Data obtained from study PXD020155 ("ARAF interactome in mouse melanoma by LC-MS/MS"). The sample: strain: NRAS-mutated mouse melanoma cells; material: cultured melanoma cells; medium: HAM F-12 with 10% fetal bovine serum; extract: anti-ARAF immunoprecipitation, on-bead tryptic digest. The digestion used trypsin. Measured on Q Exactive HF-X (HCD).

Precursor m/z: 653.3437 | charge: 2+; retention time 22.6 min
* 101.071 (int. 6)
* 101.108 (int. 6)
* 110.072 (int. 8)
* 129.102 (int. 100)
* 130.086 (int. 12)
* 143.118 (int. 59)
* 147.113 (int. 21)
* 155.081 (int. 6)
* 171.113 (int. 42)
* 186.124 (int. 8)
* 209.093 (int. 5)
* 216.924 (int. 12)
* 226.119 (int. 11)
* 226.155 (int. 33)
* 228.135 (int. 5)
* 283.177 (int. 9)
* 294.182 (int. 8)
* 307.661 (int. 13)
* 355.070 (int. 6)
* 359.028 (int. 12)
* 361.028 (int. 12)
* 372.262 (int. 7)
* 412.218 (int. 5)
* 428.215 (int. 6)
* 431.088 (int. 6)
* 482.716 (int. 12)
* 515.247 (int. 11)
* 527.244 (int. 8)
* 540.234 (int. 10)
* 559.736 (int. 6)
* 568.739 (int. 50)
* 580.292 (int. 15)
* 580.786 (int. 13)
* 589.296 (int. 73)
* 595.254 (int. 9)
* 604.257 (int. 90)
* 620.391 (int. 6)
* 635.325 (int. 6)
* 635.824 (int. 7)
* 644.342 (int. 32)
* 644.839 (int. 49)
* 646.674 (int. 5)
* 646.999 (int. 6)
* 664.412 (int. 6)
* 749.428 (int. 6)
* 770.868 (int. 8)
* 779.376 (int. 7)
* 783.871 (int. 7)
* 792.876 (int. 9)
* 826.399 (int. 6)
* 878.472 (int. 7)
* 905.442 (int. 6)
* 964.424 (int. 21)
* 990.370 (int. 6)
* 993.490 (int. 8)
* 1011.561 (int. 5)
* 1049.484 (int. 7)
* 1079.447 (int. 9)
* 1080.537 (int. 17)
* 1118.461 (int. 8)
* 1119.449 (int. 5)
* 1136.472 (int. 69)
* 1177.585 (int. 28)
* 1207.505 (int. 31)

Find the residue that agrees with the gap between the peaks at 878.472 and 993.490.
With a residue mass of 115.027, aspartate (D) matches the gap of 115.018.

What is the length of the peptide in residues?
11 residues in total.

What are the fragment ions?
147.113 y1 | 620.391 y5 | 749.428 y6 | 878.472 y7 | 993.490 y8 | 1080.537 y9 | 1177.585 y10 | 589.296 y10^2 | 226.155 b2 | 428.215 b4 | 580.292 b10^2 | 129.102 y1-18 | 130.086 y1-17 | 580.786 y10-17^2 | 540.234 b5-17 | 101.108 a1 | 644.342 p-18^2 | 644.839 p-18^2 iso1

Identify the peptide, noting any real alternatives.
KPSDEEFAVRK [very high]

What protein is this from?
Rho guanine nucleotide exchange factor 7 (Arhgef7, Q9ES28), residues 671 to 681.